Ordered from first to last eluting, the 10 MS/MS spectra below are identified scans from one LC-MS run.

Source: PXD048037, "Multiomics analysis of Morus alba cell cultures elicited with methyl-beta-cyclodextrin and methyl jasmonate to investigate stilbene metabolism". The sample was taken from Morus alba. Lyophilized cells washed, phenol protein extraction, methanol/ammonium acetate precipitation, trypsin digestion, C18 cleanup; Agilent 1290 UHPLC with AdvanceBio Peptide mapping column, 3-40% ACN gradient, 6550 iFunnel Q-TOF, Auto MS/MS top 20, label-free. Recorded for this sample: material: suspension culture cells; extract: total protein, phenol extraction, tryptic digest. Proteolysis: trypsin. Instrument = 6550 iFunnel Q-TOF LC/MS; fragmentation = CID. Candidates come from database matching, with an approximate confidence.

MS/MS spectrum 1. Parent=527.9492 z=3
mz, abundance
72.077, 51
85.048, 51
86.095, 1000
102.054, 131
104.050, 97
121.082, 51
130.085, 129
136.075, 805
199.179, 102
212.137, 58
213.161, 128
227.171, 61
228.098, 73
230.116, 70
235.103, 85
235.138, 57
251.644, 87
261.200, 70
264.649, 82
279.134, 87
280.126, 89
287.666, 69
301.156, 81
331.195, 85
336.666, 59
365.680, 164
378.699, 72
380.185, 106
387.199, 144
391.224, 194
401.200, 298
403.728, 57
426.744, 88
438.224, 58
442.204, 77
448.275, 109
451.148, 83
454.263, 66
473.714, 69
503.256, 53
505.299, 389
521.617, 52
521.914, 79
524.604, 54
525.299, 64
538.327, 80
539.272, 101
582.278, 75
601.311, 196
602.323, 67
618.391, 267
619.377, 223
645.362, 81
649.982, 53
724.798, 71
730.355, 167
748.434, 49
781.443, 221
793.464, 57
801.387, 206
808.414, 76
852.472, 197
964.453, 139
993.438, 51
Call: MREIAEAYLGSTIK
Match confidence: 0.90
Other contenders: none found
Molecular formula: C69H116N18O22S
Calculated monoisotopic mass: 1580.8232 Da
Precursor mass error: +1.6 ppm
Interpreted peaks:
86.095,imm L/I
102.054,imm E
104.050,imm M
130.085,y_1-NH3+
136.075,imm Y
301.156,b_5++
365.680,b_6++
391.224,y_7++
401.200,b_7++
426.744,y_8++
448.275,y_4+
505.299,y_5+
539.272,b_9++
601.311,b_5+
730.355,b_6+
781.443,y_7+
801.387,b_7+
852.472,y_8+
964.453,b_8+

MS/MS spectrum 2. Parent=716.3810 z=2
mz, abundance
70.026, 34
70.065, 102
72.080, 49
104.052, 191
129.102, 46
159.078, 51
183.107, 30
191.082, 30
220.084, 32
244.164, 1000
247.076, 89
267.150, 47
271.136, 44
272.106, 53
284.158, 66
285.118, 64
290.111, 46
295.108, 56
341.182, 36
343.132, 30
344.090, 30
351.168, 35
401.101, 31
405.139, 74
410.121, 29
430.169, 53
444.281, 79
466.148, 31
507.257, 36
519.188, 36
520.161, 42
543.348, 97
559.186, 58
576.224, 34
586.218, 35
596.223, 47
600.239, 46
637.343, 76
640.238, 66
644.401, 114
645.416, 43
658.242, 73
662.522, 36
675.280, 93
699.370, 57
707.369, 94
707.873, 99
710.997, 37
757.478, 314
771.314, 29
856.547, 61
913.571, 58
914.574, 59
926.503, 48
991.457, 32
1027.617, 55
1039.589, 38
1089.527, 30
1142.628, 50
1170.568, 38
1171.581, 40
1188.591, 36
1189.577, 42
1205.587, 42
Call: ASMDNGVLTVTVPK
Match confidence: 0.99
Other contenders: none found
Molecular formula: C61H106N16O21S
Calculated monoisotopic mass: 1430.7439 Da
Precursor mass error: +2.5 ppm
Interpreted peaks:
70.065,imm P
72.080,imm V
104.052,imm M
129.102,y_1-H2O+
159.078,b_2+
244.164,y_2+
247.076,internal MD
272.106,b_3-H2O+
405.139,b_4+
444.281,y_4+
519.188,b_5+
543.348,y_5+
559.186,b_6-NH3+
637.343,y_12++
644.401,y_6+
658.242,b_7-NH3+
675.280,b_7+
707.369,prec-H2O++
707.873,prec-NH3++
757.478,y_7+
856.547,y_8+
913.571,y_9+
914.574,y_9+ isotope
1027.617,y_10+
1089.527,b_11+
1142.628,y_11+
1170.568,b_12-H2O+
1171.581,b_12-NH3+
1188.591,b_12+

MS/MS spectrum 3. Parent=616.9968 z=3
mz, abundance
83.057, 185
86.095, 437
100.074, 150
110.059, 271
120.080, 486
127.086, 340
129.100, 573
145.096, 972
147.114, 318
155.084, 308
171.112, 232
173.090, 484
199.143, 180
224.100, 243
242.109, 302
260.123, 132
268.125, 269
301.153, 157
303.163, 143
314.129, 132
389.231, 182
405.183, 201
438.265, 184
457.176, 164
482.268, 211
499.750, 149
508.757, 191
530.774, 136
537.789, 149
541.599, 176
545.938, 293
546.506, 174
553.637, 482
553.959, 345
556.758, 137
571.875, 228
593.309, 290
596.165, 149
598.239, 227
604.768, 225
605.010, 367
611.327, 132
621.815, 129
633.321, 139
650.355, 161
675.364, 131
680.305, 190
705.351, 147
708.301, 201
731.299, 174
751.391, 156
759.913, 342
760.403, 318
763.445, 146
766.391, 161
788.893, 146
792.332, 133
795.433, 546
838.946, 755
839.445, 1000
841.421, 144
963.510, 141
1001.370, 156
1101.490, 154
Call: ATSAGLKEQEAINFLEK
Match confidence: 0.90
Other contenders: none found
Molecular formula: C81H133N21O28
Calculated monoisotopic mass: 1847.9629 Da
Precursor mass error: +3.1 ppm
Interpreted peaks:
86.095,imm L/I
120.080,imm F
145.096,a_2+
147.114,y_1+
155.084,b_2-H2O+
173.090,b_2+
242.109,b_3-H2O+
260.123,b_3+
482.268,y_8++
499.750,b_10-NH3++
611.327,prec-NH3+++
633.321,y_5-NH3+
650.355,y_5+
751.391,y_13-NH3++
759.913,y_13++
763.445,y_6+
795.433,y_14++
838.946,y_15++
839.445,y_15++ isotope
963.510,y_8+

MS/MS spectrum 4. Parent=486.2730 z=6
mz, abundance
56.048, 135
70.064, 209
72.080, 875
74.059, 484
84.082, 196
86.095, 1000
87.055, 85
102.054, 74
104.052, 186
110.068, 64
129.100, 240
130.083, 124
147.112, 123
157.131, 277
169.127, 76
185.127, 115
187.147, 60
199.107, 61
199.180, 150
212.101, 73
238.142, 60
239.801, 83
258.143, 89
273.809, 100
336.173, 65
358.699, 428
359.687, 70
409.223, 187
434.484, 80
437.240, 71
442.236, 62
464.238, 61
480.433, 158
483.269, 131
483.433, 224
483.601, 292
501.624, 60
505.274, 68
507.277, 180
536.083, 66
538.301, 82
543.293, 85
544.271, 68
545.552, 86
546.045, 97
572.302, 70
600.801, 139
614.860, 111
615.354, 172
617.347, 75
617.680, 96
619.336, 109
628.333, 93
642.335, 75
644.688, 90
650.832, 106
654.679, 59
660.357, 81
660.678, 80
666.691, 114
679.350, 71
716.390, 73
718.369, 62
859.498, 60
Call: ALNDHHVLLEGTLLKPNMVTPGSEAKK
Match confidence: 0.90
Other contenders: none found
Molecular formula: C128H214N36O39S
Calculated monoisotopic mass: 2911.5590 Da
Precursor mass error: +12.1 ppm
Interpreted peaks:
70.064,imm P
72.080,imm V
74.059,y_1++
84.082,imm K-NH3
86.095,imm L/I
87.055,imm N
102.054,imm E
104.052,imm M
129.100,y_1-H2O+
147.112,y_1+
157.131,a_2+
185.127,b_2+
199.107,internal TP
212.101,internal PN
358.699,y_7++
409.223,y_8++
507.277,b_9++
538.301,y_15+++
619.336,y_6+
650.832,b_12++
716.390,y_7+

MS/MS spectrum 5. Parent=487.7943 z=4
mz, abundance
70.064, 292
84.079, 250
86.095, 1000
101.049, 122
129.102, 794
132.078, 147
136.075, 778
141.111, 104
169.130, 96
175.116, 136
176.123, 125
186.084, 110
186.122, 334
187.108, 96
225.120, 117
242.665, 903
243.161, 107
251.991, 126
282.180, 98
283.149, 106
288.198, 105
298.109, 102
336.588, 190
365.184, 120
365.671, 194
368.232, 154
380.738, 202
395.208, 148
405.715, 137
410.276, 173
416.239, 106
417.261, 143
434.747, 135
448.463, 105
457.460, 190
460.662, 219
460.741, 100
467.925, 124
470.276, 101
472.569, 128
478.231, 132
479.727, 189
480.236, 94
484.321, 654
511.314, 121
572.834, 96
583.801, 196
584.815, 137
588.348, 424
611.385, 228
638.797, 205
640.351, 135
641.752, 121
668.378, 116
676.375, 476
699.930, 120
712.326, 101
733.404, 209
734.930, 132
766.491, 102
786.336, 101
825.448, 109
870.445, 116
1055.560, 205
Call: GKPPTAFEQVKPALPVLR
Match confidence: 0.90
Other contenders: none found
Molecular formula: C91H150N24O23
Calculated monoisotopic mass: 1947.1306 Da
Precursor mass error: +9.0 ppm
Interpreted peaks:
70.064,imm P
84.079,imm K-NH3
86.095,imm L/I
175.116,y_1+
186.122,b_2+
242.665,y_4++
282.180,internal PAL
288.198,y_2+
405.715,b_8-H2O++
410.276,internal KPAL
417.261,y_11+++
484.321,y_4+
588.348,y_16+++
676.375,b_13++
1055.560,b_10+

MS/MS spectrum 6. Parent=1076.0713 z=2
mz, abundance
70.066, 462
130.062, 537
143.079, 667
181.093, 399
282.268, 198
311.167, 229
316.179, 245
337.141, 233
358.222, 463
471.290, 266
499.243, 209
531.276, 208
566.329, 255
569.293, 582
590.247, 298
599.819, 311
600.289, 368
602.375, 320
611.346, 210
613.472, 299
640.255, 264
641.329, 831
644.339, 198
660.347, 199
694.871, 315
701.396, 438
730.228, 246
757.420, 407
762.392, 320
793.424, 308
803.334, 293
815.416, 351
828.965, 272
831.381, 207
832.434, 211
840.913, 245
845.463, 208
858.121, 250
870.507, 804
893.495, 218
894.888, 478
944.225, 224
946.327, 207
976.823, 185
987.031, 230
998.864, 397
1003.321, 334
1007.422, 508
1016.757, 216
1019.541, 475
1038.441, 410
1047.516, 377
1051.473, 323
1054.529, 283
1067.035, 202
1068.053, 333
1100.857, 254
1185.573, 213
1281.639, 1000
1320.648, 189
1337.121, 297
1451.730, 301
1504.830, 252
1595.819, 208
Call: IPLFSAAGLPHSEIAAQIC(cam)R
Match confidence: 0.90
Other contenders: none found
Molecular formula: C96H155N27O27S
Calculated monoisotopic mass: 2150.1306 Da
Precursor mass error: -1.2 ppm
Interpreted peaks:
70.066,imm P
471.290,b_4+
611.346,b_6-H2O+
641.329,y_11++
757.420,b_8+
840.913,y_16++
870.507,b_9+
1019.541,y_19++
1047.516,y_9+
1281.639,y_11+
1451.730,y_13+
1504.830,b_15+

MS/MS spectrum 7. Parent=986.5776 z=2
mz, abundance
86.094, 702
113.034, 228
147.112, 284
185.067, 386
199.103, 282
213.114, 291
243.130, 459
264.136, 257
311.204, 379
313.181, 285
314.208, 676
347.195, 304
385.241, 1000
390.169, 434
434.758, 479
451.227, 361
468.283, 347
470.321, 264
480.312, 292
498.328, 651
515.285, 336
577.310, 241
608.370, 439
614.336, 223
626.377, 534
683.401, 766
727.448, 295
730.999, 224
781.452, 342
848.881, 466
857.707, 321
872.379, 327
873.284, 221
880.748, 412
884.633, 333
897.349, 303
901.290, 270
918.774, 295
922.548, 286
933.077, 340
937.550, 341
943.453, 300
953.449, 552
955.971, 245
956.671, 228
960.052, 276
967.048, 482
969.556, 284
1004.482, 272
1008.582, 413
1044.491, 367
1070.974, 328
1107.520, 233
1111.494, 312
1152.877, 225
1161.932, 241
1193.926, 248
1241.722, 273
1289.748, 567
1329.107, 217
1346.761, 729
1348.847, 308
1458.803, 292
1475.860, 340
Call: SLLALQGPLAAPTLQHLTK
Match confidence: 0.90
Other contenders: none found
Molecular formula: C90H154N24O25
Calculated monoisotopic mass: 1971.1517 Da
Precursor mass error: -5.6 ppm
Interpreted peaks:
86.094,imm L/I
147.112,y_1+
314.208,b_3+
385.241,b_4+
480.312,b_5-H2O+
498.328,b_5+
608.370,b_6-H2O+
626.377,b_6+
683.401,b_7+
937.550,y_8+
1008.582,y_9+
1289.748,y_12+
1346.761,y_13+

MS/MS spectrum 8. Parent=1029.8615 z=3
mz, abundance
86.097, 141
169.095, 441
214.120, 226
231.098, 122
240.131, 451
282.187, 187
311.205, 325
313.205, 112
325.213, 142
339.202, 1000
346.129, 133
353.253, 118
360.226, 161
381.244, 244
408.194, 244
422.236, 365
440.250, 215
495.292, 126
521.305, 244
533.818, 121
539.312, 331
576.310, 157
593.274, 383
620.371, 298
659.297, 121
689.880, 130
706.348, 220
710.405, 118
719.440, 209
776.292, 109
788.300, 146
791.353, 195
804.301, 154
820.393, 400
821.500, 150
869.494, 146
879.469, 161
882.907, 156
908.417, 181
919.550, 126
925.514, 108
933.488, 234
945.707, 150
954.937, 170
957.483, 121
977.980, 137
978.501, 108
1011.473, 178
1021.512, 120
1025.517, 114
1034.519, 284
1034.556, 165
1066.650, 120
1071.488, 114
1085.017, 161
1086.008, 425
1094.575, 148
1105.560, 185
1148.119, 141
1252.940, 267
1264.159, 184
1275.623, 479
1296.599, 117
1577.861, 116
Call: TVPAAVPAIVFLSGGQSEEEATLNLNAM(ox)NK
Match confidence: 0.90
Other contenders: none found
Molecular formula: C134H219N35O46S
Calculated monoisotopic mass: 3086.5594 Da
Precursor mass error: +1.1 ppm
Interpreted peaks:
86.097,imm L/I
240.131,internal PAA
339.202,internal VPAA
360.226,internal IVF
408.194,y_3+
422.236,b_5-H2O+
440.250,b_5+
521.305,b_6-H2O+
539.312,b_6+
593.274,y_5+
706.348,y_6+
820.393,y_7+
882.907,y_16++
919.550,b_10+
933.488,y_8+
954.937,y_18++
1011.473,y_19++
1034.519,y_9+
1066.650,b_11+
1085.017,y_20++
1105.560,y_10+
1577.861,b_17-H2O+

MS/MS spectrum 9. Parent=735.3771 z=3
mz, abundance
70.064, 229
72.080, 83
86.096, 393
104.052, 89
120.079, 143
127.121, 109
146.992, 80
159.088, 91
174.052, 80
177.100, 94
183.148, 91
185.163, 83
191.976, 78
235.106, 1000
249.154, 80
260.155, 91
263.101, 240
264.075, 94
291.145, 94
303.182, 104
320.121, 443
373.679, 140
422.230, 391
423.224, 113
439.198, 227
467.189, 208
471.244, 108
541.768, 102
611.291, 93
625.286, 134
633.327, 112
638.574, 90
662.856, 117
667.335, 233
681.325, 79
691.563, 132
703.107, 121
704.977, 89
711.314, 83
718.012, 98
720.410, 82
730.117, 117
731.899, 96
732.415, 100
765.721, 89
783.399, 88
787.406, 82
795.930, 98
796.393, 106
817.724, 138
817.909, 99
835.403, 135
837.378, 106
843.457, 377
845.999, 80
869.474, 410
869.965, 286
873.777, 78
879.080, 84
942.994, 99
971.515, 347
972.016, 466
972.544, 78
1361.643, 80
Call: DFGFFQVVNHGIPLETLDR
Match confidence: 0.90
Other contenders: none found
Molecular formula: C102H150N26O29
Calculated monoisotopic mass: 2203.1062 Da
Precursor mass error: +1.5 ppm
Interpreted peaks:
70.064,imm P
72.080,imm V
86.096,imm L/I
120.079,imm F
235.106,a_2+
263.101,b_2+
320.121,b_3+
422.230,y_7++
439.198,a_4+
467.189,b_4+
681.325,b_12++
731.899,y_13++
787.406,y_14-NH3++
795.930,y_14++
843.457,y_7+
869.474,y_15++
942.994,y_16++
971.515,y_17++
972.016,y_17++ isotope
1361.643,b_12+

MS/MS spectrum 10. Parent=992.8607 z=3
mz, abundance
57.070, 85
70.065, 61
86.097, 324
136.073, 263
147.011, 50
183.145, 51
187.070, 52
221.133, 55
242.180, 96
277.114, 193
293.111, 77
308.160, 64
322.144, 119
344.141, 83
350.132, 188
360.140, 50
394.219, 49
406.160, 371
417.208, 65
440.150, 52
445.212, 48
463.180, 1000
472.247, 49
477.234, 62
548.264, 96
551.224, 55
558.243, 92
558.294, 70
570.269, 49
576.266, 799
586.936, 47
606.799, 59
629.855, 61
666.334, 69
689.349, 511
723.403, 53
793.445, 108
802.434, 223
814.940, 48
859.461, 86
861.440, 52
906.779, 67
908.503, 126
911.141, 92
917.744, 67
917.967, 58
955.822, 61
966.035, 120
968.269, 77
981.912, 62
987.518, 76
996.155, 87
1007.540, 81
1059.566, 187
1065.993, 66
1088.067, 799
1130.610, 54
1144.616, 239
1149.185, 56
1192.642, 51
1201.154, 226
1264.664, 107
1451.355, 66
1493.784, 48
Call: (ac)-AYEGILLGMGNPLLDISAVVDEEFLKK
Match confidence: 0.90
Other contenders: none found
Molecular formula: C136H218N30O42S
Calculated monoisotopic mass: 2975.5566 Da
Precursor mass error: +1.2 ppm
Interpreted peaks:
70.065,imm P
86.097,imm L/I
187.070,internal EG
277.114,b_2+
293.111,internal YE
350.132,internal YEG
406.160,b_3+
463.180,b_4+
576.266,b_5+
689.349,b_6+
793.445,y_6+
802.434,b_7+
859.461,b_8+
908.503,y_16++
1007.540,y_8+
1059.566,y_19++
1088.067,y_20++
1144.616,y_21++
1192.642,y_22-NH3++
1201.154,y_22++
1264.664,y_11+